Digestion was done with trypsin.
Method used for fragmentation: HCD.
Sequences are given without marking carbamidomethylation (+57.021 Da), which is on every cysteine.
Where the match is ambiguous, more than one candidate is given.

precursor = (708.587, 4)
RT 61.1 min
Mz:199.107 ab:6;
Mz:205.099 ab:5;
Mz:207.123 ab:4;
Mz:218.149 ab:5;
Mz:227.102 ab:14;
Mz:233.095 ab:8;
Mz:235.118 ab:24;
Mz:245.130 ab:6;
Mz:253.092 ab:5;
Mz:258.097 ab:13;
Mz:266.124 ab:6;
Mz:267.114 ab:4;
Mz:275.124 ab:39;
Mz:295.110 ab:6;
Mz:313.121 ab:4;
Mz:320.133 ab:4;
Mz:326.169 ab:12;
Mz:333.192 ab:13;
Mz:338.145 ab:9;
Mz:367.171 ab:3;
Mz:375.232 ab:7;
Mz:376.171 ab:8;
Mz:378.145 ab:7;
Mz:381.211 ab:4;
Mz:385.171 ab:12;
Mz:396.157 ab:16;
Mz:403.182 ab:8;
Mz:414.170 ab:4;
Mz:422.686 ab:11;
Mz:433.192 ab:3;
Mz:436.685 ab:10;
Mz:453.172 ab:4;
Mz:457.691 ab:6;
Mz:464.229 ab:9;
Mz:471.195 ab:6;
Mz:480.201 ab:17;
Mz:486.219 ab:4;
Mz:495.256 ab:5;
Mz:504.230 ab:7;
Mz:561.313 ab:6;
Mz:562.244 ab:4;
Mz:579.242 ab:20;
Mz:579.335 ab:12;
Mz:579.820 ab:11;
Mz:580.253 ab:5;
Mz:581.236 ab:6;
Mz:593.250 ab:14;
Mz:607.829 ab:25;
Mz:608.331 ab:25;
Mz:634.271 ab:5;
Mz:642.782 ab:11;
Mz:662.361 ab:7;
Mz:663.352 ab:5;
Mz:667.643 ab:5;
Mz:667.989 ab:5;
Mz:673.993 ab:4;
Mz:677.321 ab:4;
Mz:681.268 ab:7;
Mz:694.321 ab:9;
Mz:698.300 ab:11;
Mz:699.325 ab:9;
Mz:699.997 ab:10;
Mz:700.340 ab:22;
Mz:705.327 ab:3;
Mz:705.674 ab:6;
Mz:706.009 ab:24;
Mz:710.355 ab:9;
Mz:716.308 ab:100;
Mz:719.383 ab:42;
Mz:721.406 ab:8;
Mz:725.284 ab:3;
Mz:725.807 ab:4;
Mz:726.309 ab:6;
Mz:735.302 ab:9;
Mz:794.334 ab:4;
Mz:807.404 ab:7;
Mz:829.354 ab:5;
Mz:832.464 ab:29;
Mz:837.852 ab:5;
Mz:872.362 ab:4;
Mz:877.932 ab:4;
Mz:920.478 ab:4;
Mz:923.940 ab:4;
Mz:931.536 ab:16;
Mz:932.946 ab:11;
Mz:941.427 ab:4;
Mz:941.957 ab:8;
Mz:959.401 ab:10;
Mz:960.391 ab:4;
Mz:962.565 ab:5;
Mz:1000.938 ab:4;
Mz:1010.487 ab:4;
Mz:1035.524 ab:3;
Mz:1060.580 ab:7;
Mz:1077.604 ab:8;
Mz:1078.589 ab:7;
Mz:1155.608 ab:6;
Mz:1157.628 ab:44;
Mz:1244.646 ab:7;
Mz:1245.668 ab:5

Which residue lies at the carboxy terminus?
R, arginine.

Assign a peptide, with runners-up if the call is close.
1. HHQTPDPHQEENHSPEVIGTWSLR	99%

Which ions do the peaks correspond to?
275.124 b2, 326.169 internal PEV, 367.171 internal HQT, 375.232 y3, 385.171 b3-H2O, 403.182 b3, 486.219 b4-H2O, 504.230 b4, 561.313 y4, 634.271 b16+++, 662.361 y5, 698.300 b6-H2O, 706.009 y18+++, 716.308 b6, 719.383 y6, 725.807 b12++, 726.309 b12++ isotope, 735.302 internal PHQEEN, 794.334 b13++, 832.464 y7, 837.852 b14++, 931.536 y8, 932.946 y16-NH3++, 1060.580 y9, 1157.628 y10

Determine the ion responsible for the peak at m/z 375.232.
The ion y3 accounts for m/z 375.232: the last 3 residues (SLR), charge 1+.

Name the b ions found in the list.
b2, b3, b4, b6, b12, b13, b14 and b16.

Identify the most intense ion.
The signal at m/z 716.308 is annotated b6: the first 6 residues (HHQTPD), charge 1+.

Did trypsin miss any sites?
Zero missed sites.